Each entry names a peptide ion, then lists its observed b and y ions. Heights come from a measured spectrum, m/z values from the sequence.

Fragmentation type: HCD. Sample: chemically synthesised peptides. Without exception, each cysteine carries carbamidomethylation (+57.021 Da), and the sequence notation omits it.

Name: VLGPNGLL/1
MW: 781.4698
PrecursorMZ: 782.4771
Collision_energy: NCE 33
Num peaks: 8
213.1598 75 b2
270.1812 112 b3
481.2769 150 b5
513.3031 737 y5
538.2984 187 b6
570.3246 999 y6
651.3824 225 b7
683.4086 162 y7

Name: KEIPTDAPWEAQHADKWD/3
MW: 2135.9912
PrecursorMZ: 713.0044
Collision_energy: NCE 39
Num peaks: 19
134.0448 61 y1
258.1448 635 b2
320.1241 333 y2
371.2289 999 b3
386.1747 212 y6(2+)
448.2191 242 y3
563.2460 242 y4
569.3293 30 b5
584.2877 30 b10(2+)
634.2831 242 y5
684.3563 272 b6
691.8098 121 y11(2+)
755.3934 363 b7
771.3420 393 y6
970.4377 121 y8
1038.5255 61 b9
1099.4803 91 y9
1285.5596 61 y10
1382.6124 91 y11

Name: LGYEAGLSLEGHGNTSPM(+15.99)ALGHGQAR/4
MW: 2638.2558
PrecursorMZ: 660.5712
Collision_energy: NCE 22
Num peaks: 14
171.1128 105 b2
334.1761 158 b3
463.2187 158 b4
527.2665 53 y10(2+)
534.2559 158 b5
536.2549 53 y16(3+)
616.9638 105 y18(3+)
645.9745 368 y19(3+)
683.6692 158 y20(3+)
702.6763 946 y21(3+)
726.3554 999 y22(3+)
769.3696 526 y23(3+)
823.7241 263 y24(3+)
842.7312 421 y25(3+)

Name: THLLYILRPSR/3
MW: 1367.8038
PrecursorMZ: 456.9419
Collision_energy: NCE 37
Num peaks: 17
175.1190 130 y1
239.1139 470 b2
262.1510 10 y2
314.6981 30 y5(2+)
352.1979 100 b3
359.2037 210 y3
371.2401 50 y6(2+)
452.7718 200 y7(2+)
465.2820 20 b4
509.3138 639 y8(2+)
515.3049 20 y4
565.8558 999 y9(2+)
628.3889 30 y5
634.3853 20 y10(2+)
741.4730 20 y6
904.5363 40 y7
1017.6204 10 y8

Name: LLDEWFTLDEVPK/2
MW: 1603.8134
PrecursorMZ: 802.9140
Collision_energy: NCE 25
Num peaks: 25
147.1128 40 y1
227.1754 470 b2
244.1656 879 y2
342.2024 360 b3
343.2340 140 y3
471.2449 330 b4
472.2766 90 y4
567.7951 50 y9(2+)
587.3035 230 y5
657.3243 280 b5
689.8299 20 y11(2+)
700.3876 220 y6
746.3719 40 y12(2+)
801.4352 659 y7
804.3926 140 b6
905.4404 60 b7
948.5037 999 y8
1018.5244 40 b8
1133.5514 30 b9
1134.5830 539 y9
1262.5940 50 b10
1263.6256 200 y10
1361.6624 90 b11
1378.6525 649 y11
1491.7366 40 y12

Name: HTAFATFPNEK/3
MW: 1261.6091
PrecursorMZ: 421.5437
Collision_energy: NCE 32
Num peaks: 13
147.1128 80 y1
239.1139 280 b2
244.1292 150 y4(2+)
276.1554 130 y2
310.1510 170 b3
317.6634 20 y5(2+)
390.1983 210 y3
457.2194 280 b4
487.2511 999 y4
528.2565 180 b5
629.3042 80 b6
634.3195 130 y5
735.3672 40 y6

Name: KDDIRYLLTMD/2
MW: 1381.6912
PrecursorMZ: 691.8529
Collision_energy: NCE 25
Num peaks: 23
134.0448 10 y1
244.1292 70 b2
265.0853 430 y2
359.1561 170 b3
366.1329 270 y3
452.7480 60 b7(2+)
472.2402 30 b4
479.2170 90 y4
509.2900 280 b8(2+)
559.8138 809 b9(2+)
592.3011 20 y5
625.3341 999 b10(2+)
628.3413 50 b5
755.3644 20 y6
791.4046 40 b6
904.4887 200 b7
911.4655 50 y7
1017.5728 390 b8
1024.5496 170 y8
1118.6205 210 b9
1139.5765 100 y9
1249.6609 20 b10
1254.6035 140 y10

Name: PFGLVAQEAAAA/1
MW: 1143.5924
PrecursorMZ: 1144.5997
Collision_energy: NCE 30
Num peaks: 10
245.1284 130 b2
302.1499 539 b3
415.2340 999 b4
514.3024 709 b5
585.3395 420 b6
713.3981 230 b7
842.4407 310 b8
913.4778 250 b9
984.5149 170 b10
1055.5520 80 b11

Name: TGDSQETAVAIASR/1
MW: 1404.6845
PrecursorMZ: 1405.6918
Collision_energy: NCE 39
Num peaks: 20
159.0764 70 b2
175.1190 679 y1
262.1510 110 y2
274.1034 230 b3
333.1881 170 y3
361.1354 140 b4
446.2722 140 y4
489.1940 120 b5
517.3093 220 y5
616.3777 110 y6
618.2366 190 b6
687.4148 150 y7
719.2842 150 b7
788.4625 340 y8
790.3214 230 b8
889.3898 110 b9
917.5051 70 y9
960.4269 60 b10
1132.5957 999 y11
1247.6227 50 y12

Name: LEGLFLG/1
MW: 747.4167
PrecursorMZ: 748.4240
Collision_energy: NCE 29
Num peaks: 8
189.1234 50 y2
243.1339 110 b2
300.1554 460 b3
336.1918 260 y3
413.2395 390 b4
506.2973 60 y5
560.3079 999 b5
673.3920 729 b6

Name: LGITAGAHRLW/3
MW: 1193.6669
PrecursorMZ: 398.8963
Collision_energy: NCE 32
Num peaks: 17
171.1128 290 b2
205.0972 70 y1
306.1743 140 y4(2+)
318.1812 30 y2
341.6928 50 y5(2+)
361.2032 10 b8(2+)
370.2036 310 y6(2+)
405.7221 300 y7(2+)
439.2538 20 b9(2+)
456.2459 260 y8(2+)
474.2823 170 y3
541.2987 50 y10(2+)
611.3412 390 y4
682.3784 170 y5
739.3998 999 y6
810.4370 579 y7
911.4846 579 y8

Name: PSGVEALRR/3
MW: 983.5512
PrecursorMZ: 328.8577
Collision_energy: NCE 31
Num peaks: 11
175.1190 490 y1
185.0921 30 b2
242.1135 20 b3
258.1743 260 y4(2+)
322.6956 80 y5(2+)
331.2201 20 y2
372.2298 90 y6(2+)
400.7405 350 y7(2+)
444.2565 999 y8(2+)
515.3412 90 y4
644.3839 180 y5

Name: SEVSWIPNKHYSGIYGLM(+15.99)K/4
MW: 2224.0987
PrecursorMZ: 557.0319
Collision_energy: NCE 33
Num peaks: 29
147.1128 130 y1
217.0819 559 b2
294.1482 130 y2
314.1622 60 y5(2+)
316.1503 80 b3
403.1823 50 b4
407.2323 30 y3
464.2537 220 y4
508.5940 60 y13(3+)
546.2887 60 y14(3+)
592.7921 40 y10(2+)
608.3151 60 y15(3+)
627.3171 260 y5
637.3258 100 y16(3+)
656.8395 60 y11(2+)
670.3486 50 y17(3+)
702.3457 30 b6
713.8610 80 y12(2+)
740.4011 30 y6
743.3597 70 b13(2+)
762.3874 999 y13(2+)
797.4226 100 y7
818.9294 190 y14(2+)
884.4546 120 y8
911.9691 50 y15(2+)
955.4851 70 y16(2+)
1047.5179 100 y9
1184.5769 110 y10
1523.7675 30 y13

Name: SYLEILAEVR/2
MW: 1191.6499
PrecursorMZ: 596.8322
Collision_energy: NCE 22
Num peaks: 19
175.1190 100 y1
251.1026 829 b2
274.1874 140 y2
350.7213 20 y6(2+)
364.1867 400 b3
403.2299 270 y3
471.7846 330 y8(2+)
474.2671 759 y4
493.2293 500 b4
553.3162 20 y9(2+)
587.3511 999 y5
606.3134 360 b5
700.4352 739 y6
719.3974 180 b6
790.4345 60 b7
829.4778 899 y7
919.4771 40 b8
942.5618 759 y8
1018.5455 30 b9